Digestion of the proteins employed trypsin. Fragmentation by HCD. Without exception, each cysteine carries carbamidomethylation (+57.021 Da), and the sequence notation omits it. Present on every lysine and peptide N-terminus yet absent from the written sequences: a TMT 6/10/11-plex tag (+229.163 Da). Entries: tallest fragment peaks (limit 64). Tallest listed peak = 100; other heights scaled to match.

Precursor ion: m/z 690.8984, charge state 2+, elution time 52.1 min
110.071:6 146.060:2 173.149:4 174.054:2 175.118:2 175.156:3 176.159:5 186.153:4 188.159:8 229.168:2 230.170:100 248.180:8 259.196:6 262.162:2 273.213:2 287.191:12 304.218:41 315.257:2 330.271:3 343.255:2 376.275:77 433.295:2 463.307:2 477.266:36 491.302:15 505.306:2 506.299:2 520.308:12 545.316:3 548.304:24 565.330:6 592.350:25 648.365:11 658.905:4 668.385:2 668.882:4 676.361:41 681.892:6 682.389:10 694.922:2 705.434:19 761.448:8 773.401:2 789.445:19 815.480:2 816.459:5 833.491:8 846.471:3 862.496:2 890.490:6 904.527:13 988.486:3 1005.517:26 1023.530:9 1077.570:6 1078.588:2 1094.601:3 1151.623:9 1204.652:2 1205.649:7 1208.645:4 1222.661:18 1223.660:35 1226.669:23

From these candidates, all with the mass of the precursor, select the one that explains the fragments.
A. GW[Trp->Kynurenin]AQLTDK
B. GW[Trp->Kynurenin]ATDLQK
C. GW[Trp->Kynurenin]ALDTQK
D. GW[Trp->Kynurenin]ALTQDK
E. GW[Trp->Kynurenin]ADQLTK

Selected: A, GW[Trp->Kynurenin]AQLTDK. Count of matched b and y ions: 14 for A, 8 for B, 8 for C, 10 for D and 8 for E.

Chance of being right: 0.90
Labelled peaks: y1 376.275 | y2 491.302 | y3 592.350 | y4 705.434 | y5 833.491 | y6 904.527 | y7 1094.601 | b1 287.191 | b2 477.266 | b3 548.304 | b4 676.361 | b5 789.445 | b6 890.490 | b7 1005.517 | y5-H2O 815.480 | y5-NH3 816.459 | y7-NH3 1077.570 | b7-NH3 988.486 | a1 259.196 | a3 520.308 | a4 648.365 | a5 761.448 | a6 862.496 | precursor-H2O^2 681.892 | precursor-NH3^2 682.389 | cleaved tag 230.170